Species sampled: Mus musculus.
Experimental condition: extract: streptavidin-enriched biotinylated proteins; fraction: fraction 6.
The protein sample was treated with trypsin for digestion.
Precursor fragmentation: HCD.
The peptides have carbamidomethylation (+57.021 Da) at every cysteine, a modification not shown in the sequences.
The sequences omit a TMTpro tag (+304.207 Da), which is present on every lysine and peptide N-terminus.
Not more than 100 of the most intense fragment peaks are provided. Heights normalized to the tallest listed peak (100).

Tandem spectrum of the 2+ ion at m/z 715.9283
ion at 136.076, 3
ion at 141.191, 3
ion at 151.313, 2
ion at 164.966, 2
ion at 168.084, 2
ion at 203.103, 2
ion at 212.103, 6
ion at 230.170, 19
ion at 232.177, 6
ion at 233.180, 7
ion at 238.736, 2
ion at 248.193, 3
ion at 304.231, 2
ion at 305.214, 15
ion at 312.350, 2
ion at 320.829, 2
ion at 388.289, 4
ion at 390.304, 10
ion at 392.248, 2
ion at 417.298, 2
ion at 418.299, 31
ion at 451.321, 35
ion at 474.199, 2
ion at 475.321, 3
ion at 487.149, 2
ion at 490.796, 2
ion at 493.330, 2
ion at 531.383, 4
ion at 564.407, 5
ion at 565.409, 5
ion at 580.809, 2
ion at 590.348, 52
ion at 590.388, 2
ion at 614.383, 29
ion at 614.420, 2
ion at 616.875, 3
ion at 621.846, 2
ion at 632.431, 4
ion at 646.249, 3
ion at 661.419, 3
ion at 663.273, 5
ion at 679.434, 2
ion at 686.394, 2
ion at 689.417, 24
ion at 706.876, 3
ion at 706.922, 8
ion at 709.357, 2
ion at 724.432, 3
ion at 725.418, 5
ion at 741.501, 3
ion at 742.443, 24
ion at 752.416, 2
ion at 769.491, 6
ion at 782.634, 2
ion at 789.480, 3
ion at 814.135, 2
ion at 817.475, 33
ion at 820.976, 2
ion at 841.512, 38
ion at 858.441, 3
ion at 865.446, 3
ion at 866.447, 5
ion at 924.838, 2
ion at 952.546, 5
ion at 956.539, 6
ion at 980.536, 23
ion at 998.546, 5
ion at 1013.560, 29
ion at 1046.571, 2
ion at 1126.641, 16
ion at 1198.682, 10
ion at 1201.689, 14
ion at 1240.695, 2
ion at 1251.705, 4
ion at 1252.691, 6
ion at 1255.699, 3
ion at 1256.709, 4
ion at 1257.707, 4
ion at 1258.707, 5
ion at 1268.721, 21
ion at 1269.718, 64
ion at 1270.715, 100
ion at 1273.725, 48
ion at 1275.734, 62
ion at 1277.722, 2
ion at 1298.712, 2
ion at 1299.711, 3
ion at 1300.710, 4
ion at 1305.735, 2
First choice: LGDVQYK
Estimated probability: 99%
Other candidates: -
Modifications: only the fixed ones; Chemical formula: C53[13C]14H109N11[15N]4O18; Theoretical neutral mass: 1429.8426 Da; Matched intensity: 42%; Bond coverage: 6 of 6; Order taken from the database: none
What each peak is:
136.076	imm. Y
305.214	cleaved tag
390.304	a1
418.299	b1
451.321	y1
475.321	b2
590.348	b3
614.383	y2
661.419	a4
689.417	b4
706.922	prec-H2O^2
724.432	y3-H2O
725.418	y3-NH3
742.443	y3
789.480	a5
817.475	b5
841.512	y4
952.546	a6
956.539	y5
980.536	b6
1013.560	y6